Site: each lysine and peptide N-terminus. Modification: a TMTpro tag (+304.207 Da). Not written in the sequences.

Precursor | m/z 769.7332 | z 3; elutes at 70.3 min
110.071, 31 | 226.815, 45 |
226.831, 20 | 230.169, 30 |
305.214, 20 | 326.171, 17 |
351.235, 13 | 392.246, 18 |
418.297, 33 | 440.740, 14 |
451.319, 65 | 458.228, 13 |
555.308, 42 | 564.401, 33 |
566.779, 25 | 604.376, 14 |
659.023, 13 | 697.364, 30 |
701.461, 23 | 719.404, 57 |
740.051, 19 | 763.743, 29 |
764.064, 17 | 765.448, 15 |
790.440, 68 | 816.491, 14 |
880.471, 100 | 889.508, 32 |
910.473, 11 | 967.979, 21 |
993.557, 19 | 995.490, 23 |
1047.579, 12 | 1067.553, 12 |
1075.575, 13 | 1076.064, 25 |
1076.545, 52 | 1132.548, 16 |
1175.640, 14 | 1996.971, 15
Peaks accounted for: 880.471 = y5 | 790.440 = b4 | 719.404 = b3 | 418.297 = b1 | 889.508 = b5 | 110.071 = Imm-H | 566.779 = y7^2 | 995.490 = y6 | 305.214 = whole tag | 764.064 = precursor-NH3^3 | 1132.548 = y7 | 440.740 = y5^2 | 1175.640 = b8 | 604.376 = b2 | 1047.579 = b7
Match: LWDAVTGQHDKDDQA (99%)
Backbone bonds with an ion: 9 of 14
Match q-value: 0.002
Measured neutral mass: 2306.178 Da

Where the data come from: Proteolytic enzyme: trypsin. MS used: Orbitrap Fusion Lumos.